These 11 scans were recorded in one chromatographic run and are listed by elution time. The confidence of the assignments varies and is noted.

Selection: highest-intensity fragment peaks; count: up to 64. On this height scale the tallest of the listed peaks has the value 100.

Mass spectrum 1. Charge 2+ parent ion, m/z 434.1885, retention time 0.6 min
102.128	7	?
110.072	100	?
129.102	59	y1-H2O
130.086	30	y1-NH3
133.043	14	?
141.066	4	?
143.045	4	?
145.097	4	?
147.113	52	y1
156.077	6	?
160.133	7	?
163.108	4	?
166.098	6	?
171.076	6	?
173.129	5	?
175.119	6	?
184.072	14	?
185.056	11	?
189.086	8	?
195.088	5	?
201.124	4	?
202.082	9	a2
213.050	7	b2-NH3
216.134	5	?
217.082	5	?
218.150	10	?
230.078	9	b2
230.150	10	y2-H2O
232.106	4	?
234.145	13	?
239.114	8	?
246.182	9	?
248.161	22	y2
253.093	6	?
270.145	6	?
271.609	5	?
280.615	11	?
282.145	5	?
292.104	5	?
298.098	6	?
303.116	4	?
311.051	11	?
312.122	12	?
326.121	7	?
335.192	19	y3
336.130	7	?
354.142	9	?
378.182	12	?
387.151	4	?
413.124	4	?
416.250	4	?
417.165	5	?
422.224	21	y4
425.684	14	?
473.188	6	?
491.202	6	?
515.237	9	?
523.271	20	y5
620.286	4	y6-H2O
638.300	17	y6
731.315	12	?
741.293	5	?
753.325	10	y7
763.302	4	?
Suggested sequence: NDDTSSTK
Est. probability: 0.99

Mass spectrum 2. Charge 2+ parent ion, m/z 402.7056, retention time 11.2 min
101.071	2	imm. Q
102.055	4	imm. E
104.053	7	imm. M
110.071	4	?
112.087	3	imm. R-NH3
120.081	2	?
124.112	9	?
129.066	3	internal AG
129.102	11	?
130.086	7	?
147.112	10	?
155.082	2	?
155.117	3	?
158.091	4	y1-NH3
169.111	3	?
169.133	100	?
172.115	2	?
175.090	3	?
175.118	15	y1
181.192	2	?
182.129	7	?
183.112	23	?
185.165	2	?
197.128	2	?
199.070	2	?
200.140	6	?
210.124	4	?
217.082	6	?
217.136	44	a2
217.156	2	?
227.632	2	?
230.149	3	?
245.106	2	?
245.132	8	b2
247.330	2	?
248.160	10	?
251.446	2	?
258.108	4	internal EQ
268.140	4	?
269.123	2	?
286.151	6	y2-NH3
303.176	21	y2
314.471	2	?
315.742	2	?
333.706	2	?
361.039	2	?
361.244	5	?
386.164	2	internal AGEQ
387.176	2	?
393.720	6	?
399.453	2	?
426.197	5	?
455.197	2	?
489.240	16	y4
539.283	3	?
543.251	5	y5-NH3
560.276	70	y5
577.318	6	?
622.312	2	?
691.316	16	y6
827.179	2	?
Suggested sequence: LMAGEQR
Est. probability: 0.90

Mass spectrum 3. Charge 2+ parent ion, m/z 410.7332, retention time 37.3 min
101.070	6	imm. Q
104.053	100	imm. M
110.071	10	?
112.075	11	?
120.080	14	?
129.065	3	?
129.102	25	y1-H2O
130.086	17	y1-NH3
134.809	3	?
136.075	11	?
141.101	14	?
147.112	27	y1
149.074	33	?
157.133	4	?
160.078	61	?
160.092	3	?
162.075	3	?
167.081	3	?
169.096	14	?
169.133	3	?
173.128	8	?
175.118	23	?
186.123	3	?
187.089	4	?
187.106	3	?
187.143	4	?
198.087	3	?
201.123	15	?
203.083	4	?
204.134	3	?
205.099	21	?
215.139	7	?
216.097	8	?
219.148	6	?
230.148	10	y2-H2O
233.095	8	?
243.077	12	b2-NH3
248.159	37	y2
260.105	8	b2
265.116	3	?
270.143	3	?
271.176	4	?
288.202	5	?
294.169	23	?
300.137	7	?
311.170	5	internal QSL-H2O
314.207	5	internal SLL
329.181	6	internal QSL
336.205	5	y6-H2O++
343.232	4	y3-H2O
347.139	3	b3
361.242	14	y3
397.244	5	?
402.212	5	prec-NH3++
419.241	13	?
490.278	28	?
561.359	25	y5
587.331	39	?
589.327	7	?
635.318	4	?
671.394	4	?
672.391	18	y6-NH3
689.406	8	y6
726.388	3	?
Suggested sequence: MQSLLTK
Est. probability: 0.90

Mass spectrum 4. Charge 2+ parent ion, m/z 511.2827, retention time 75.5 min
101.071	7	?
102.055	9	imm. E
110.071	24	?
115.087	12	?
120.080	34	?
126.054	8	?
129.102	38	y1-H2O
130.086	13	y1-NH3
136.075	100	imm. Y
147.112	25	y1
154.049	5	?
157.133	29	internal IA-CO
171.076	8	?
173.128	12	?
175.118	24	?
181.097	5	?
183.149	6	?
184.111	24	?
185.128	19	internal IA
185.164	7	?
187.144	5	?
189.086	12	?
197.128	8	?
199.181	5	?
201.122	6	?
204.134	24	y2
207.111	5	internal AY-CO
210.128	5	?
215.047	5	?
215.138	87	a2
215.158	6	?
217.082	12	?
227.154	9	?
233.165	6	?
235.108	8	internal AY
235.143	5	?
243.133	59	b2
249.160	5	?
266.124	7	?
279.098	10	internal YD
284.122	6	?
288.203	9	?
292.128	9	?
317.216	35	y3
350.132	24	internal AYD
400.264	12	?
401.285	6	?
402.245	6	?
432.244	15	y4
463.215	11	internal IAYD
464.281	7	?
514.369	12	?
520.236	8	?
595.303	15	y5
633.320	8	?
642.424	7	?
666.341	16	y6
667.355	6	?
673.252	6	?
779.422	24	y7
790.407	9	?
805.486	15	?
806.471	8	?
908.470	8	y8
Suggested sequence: IEIAYDIGK
Est. probability: 0.99

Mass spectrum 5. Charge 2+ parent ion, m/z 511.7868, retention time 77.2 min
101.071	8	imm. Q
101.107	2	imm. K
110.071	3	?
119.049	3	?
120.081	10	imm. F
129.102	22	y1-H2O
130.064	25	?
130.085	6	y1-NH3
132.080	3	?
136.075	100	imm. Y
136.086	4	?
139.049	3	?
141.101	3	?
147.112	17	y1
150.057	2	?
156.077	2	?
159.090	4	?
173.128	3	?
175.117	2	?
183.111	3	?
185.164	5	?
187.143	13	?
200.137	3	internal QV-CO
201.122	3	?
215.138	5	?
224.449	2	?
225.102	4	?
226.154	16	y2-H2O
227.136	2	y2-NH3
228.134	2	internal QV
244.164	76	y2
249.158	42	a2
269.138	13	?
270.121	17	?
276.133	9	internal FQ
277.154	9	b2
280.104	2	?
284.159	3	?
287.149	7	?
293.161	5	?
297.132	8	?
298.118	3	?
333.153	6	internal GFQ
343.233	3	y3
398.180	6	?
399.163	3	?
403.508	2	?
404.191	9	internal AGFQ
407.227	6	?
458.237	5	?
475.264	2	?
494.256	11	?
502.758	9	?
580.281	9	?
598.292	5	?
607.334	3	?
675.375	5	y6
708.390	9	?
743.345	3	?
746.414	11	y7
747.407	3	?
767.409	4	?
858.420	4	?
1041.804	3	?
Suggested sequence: YLAGFQVPK
Est. probability: 0.70

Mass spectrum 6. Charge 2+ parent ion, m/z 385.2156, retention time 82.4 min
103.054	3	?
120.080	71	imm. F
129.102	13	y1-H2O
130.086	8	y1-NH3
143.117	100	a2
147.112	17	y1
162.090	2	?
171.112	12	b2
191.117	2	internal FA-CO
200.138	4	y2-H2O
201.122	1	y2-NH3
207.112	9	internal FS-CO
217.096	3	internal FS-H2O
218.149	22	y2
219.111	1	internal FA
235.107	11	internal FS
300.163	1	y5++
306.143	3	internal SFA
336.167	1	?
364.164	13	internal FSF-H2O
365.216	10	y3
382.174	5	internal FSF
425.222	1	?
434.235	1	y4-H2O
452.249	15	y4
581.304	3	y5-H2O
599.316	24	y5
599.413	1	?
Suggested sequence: GLFSFAK
Est. probability: 0.95

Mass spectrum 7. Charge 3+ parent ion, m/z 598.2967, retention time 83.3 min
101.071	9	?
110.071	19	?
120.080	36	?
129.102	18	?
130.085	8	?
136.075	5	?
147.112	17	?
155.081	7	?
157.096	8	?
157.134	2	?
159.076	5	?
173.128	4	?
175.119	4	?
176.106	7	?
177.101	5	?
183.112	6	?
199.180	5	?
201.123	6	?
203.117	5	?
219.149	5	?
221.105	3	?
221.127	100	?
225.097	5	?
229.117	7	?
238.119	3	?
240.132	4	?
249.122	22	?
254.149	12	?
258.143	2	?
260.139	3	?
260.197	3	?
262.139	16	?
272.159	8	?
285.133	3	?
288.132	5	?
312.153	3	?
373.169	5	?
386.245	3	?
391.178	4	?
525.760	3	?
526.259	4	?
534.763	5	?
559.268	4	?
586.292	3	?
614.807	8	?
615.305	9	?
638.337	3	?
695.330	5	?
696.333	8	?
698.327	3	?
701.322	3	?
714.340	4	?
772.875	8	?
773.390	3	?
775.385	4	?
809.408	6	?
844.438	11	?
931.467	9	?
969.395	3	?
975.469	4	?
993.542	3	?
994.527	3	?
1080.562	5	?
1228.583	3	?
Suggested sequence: none found

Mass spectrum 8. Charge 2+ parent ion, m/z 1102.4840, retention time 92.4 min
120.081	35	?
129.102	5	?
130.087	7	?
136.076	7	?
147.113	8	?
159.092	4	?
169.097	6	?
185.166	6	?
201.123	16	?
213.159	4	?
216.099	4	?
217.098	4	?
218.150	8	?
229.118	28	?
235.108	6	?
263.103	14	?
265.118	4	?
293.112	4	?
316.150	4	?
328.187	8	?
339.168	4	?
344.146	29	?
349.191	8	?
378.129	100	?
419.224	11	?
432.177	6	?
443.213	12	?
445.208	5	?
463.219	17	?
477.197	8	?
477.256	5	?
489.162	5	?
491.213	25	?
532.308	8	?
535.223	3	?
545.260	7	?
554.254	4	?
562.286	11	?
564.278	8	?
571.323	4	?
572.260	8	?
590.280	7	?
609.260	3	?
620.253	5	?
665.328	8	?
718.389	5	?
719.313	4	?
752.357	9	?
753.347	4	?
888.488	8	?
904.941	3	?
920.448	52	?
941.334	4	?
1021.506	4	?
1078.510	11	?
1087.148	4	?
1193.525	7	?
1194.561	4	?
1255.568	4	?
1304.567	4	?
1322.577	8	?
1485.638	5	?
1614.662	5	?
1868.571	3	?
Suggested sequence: no confident match

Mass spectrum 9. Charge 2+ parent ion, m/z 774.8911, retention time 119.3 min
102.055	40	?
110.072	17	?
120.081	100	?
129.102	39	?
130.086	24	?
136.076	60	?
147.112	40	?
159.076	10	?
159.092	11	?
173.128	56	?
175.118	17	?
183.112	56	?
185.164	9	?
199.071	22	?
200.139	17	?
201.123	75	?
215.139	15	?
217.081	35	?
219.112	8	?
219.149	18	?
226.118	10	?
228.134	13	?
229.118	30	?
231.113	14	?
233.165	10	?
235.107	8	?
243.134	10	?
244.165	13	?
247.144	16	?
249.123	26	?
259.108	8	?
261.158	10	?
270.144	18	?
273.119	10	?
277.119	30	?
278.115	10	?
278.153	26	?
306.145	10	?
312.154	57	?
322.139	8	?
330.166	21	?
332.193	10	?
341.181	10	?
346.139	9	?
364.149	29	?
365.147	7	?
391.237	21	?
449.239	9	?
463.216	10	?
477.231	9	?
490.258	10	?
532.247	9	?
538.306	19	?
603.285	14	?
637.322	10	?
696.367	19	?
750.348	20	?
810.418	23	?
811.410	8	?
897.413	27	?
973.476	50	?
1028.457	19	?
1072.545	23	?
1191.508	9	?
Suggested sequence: unknown

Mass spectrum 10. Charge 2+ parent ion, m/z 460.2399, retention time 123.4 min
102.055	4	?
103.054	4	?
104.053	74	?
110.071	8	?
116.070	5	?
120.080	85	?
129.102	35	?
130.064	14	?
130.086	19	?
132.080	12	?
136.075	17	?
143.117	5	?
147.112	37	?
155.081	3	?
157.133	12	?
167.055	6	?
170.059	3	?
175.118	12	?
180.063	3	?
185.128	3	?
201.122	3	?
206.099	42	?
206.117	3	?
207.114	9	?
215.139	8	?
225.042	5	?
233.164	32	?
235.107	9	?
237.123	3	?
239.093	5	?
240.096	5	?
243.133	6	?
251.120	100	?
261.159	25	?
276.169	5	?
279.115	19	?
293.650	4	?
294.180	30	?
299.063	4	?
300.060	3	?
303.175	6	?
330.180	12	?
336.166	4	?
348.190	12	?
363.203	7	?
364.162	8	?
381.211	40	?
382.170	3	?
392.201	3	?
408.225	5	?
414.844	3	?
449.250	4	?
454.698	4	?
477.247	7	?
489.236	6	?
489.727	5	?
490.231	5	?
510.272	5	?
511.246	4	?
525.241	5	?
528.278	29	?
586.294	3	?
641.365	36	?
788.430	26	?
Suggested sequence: no reliable match

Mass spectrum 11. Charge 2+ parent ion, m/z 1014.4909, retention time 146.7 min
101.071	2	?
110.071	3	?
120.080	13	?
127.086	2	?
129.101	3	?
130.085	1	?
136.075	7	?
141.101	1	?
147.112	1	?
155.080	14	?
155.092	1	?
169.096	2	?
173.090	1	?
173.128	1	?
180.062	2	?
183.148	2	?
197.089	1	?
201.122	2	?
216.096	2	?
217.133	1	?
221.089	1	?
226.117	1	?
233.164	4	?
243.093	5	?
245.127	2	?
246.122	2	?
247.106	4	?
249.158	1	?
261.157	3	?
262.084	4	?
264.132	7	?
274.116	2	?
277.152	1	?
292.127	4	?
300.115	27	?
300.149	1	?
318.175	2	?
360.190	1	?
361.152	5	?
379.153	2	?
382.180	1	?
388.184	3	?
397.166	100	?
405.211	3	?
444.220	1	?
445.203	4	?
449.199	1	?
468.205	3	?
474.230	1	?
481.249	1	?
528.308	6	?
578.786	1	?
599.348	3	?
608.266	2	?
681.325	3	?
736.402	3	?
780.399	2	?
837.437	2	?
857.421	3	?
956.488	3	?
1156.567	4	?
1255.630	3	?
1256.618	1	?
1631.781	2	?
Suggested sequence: none found

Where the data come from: Digest: trypsin. Note that the data were acquired on Q Exactive with HCD fragmentation.